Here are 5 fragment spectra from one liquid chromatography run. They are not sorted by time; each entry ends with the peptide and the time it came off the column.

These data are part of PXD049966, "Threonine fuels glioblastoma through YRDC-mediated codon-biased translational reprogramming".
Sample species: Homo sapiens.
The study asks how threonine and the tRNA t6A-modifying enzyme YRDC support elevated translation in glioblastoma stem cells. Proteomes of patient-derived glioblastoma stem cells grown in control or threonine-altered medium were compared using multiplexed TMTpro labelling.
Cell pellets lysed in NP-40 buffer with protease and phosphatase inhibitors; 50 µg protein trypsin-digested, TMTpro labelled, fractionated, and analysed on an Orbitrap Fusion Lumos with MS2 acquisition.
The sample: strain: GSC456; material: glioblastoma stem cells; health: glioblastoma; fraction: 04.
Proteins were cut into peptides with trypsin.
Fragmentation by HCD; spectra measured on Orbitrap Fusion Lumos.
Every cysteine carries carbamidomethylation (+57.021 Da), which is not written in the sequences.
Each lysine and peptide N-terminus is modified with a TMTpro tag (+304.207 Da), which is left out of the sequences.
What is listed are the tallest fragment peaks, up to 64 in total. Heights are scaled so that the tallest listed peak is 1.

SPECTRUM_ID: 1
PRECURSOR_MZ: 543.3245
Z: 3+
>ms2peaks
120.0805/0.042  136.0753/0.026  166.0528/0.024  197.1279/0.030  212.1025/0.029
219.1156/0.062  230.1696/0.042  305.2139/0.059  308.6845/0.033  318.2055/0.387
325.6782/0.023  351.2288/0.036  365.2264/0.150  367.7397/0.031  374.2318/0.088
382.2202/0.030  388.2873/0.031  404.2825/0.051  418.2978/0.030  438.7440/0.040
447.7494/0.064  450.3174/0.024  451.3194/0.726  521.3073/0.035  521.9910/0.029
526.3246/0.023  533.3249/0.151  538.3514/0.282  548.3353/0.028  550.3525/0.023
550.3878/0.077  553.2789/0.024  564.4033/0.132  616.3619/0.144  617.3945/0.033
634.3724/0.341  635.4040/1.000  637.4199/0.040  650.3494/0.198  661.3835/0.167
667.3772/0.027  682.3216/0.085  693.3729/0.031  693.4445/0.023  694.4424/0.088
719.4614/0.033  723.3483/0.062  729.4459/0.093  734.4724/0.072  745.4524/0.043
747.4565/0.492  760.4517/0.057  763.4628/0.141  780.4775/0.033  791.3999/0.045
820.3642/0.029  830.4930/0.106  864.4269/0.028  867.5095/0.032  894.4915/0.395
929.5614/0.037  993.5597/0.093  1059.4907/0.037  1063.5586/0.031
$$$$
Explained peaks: y1 +K 451.3194 | y2 +S 538.3514 | y3 +P 635.4040 | y3 2+ 318.2055 | y4 +V 734.4724 | y4 2+ 367.7397 | b1 +V 404.2825 | b2 +E 533.3249 | b3 +T 634.3724 | b4 +L 747.4565 | b5 +M[Oxidation] 894.4915 | b6 +V 993.5597 | y3-H2O 617.3945 | b3-H2O 616.3619 | b4-H2O 729.4459 | b5-CH4SO 830.4930 | b6-CH4SO 929.5614 | a4 719.4614 | precursor-CH4SO 3+ 521.9910 | int(VP) 197.1279 | tag ion 305.2139
Peptide call: VETLM[Oxidation]VPSK (99%)
Likely co-fragmented peptide: LDQVSSEIK (3+, m/z 542.99): y2 564.4033 | b3 661.3835 | y3 693.4445 | b4 760.4517 | y4 780.4775 | y5 867.5095 | b7 1063.5586
Elution time: 79.6 minutes

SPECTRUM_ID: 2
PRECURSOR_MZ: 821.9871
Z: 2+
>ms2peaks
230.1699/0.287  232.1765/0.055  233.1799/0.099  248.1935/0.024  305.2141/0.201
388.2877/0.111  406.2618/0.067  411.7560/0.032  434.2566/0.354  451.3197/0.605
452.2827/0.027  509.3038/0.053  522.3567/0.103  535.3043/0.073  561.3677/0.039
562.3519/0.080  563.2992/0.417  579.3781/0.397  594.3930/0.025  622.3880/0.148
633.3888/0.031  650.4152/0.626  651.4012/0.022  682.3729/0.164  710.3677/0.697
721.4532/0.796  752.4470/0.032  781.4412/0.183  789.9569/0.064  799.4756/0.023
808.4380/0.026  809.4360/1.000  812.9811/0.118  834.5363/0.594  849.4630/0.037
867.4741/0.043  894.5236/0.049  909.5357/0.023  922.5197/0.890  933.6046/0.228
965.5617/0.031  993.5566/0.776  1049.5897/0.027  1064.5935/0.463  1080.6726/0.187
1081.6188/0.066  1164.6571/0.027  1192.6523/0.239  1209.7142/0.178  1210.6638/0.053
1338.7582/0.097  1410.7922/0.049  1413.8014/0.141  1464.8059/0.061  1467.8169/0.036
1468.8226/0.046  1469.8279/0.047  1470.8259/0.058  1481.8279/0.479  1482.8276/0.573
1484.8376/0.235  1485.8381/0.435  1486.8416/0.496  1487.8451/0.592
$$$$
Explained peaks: y1 +K 451.3197 | y2 +Q 579.3781 | y3 +A 650.4152 | y4 +A 721.4532 | y5 +L 834.5363 | y6 +V 933.6046 | y7 +F 1080.6726 | y8 +E 1209.7142 | b1 +E 434.2566 | b2 +E 563.2992 | b3 +F 710.3677 | b4 +V 809.4360 | b5 +L 922.5197 | b6 +A 993.5566 | b7 +A 1064.5935 | b8 +Q 1192.6523 | y2-H2O 561.3677 | y2-NH3 562.3519 | y3-NH3 633.3888 | a1 406.2618 | a2 535.3043 | a3 682.3729 | a4 781.4412 | a5 894.5236 | a6 965.5617 | a8 1164.6571 | precursor-H2O 2+ 812.9811 | tag ion 305.2141
Peptide call: EEFVLAAQK (99%)
Elution time: 84.0 minutes

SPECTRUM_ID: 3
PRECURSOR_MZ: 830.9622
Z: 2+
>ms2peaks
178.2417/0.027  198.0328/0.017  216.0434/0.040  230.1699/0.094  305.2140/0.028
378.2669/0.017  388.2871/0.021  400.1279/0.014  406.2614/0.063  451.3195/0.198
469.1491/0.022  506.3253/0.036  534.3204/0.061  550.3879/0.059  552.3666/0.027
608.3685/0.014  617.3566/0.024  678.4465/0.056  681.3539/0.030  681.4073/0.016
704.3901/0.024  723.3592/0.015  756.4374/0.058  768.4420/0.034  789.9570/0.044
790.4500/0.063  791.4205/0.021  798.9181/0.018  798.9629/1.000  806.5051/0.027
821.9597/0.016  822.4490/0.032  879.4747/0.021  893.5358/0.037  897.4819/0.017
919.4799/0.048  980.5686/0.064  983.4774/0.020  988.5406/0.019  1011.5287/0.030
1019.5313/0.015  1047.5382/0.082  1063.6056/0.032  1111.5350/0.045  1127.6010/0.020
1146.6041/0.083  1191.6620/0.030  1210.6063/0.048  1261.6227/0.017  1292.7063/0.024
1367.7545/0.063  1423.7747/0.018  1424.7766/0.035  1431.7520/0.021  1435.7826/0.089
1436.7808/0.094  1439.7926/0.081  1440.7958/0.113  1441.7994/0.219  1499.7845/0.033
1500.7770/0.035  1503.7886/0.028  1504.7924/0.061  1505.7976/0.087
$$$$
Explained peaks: y1 +K 451.3195 | y2 +V 550.3879 | y3 +Q 678.4465 | y4 +Q 806.5051 | y5 +S 893.5358 | y6 +S 980.5686 | y7 +M[Oxidation] 1127.6010 | b1 +T 406.2614 | b2 +Q 534.3204 | b3 +M[Oxidation] 681.3539 | b6 +SSQ 983.4774 | b7 +Q 1111.5350 | b8 +V 1210.6063 | y7-CH4SO 1063.6056 | y8-CH4SO 1191.6620 | b3-CH4SO 617.3566 | b4-CH4SO 704.3901 | b5-CH4SO 791.4205 | b6-CH4SO 919.4799 | b7-CH4SO 1047.5382 | b8-CH4SO 1146.6041 | a1 378.2669 | a2 506.3253 | precursor-CH4SO 2+ 798.9629 | precursor-H2O 2+ 821.9597 | precursor-NH3 2+ 822.4490 | tag ion 305.2140
Peptide call: TQM[Oxidation]SSQQVK (99%)
Elution time: 34.3 minutes

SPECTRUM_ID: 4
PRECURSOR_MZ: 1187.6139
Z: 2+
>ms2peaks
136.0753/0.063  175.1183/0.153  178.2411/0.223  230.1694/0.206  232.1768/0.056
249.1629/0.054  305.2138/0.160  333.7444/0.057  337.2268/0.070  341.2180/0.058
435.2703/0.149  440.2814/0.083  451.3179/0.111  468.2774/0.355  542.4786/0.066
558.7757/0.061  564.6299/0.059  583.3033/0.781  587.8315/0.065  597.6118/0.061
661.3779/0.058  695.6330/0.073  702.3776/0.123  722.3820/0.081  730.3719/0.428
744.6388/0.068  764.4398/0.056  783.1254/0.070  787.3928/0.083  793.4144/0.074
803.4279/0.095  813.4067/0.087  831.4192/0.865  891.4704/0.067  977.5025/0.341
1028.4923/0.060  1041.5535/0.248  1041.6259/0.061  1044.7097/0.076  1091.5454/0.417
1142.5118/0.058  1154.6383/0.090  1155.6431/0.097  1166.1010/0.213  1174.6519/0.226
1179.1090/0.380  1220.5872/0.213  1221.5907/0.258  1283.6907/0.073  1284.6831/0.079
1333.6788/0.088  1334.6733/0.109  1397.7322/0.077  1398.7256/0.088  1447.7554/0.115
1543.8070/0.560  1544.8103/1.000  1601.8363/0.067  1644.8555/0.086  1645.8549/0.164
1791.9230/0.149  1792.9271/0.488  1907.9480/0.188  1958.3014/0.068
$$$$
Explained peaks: y1 +R 175.1183 | y3 +FL 435.2703 | y6 +TGE 722.3820 | y7 +A 793.4144 | y9 +PS 977.5025 | y10 +N 1091.5454 | y11 +E 1220.5872 | y12 +I 1333.6788 | y14 +PL 1543.8070 | y15 +T 1644.8555 | y16 +F 1791.9230 | b1 +Y 468.2774 | b2 +D 583.3033 | b3 +F 730.3719 | b4 +T 831.4192 | b6 +PL 1041.5535 | b7 +I 1154.6383 | b8 +E 1283.6907 | b9 +N 1397.7322 | b4-H2O 813.4067 | a1 440.2814 | a3 702.3776 | a4 803.4279 | precursor-NH3 2+ 1179.1090 | Imm-Y 136.0753 | tag ion 305.2138 | b7 iso1 1155.6431 | y11 iso1 1221.5907 | b8 iso1 1284.6831 | y12 iso1 1334.6733 | b9 iso1 1398.7256 | y14 iso1 1544.8103 | y15 iso1 1645.8549
Peptide call: YDFTPLIENPSATGEFLR (99%)
Elution time: 126.4 minutes

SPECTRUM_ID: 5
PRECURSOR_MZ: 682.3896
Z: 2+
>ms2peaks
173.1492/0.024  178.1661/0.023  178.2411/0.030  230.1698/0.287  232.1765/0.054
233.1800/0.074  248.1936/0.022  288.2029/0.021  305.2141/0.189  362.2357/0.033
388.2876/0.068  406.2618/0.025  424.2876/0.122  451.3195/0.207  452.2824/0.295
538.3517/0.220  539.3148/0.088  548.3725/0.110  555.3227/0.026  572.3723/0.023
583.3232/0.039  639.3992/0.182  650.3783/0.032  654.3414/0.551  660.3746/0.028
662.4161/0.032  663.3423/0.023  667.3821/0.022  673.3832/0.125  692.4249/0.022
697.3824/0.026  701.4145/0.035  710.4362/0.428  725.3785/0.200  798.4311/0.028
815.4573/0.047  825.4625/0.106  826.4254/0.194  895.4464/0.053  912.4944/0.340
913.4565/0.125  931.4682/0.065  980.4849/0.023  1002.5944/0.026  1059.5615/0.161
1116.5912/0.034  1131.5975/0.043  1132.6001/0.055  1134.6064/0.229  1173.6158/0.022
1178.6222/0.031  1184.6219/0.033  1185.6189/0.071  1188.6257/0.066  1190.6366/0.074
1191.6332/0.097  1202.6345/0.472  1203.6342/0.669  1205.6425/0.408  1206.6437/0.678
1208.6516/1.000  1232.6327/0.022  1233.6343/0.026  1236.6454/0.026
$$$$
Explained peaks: y1 +K 451.3195 | y2 +S 538.3517 | y3 +T 639.3992 | y4 +A 710.4362 | y5 +D 825.4625 | y6 +S 912.4944 | b1 +F 452.2824 | b2 +S 539.3148 | b3 +D 654.3414 | b4 +A 725.3785 | b5 +T 826.4254 | b6 +S 913.4565 | y4-H2O 692.4249 | b6-H2O 895.4464 | a1 424.2876 | a4 697.3824 | a5 798.4311 | precursor-H2O 2+ 673.3832 | tag ion 305.2141
Peptide call: FSDATSK (99%)
Likely co-fragmented peptide: GPLENPK (2+, m/z 681.92): y2 548.3725 | b3 572.3723 | y3 662.4161 | b4 701.4145 | b5 815.4573
Elution time: 54.6 minutes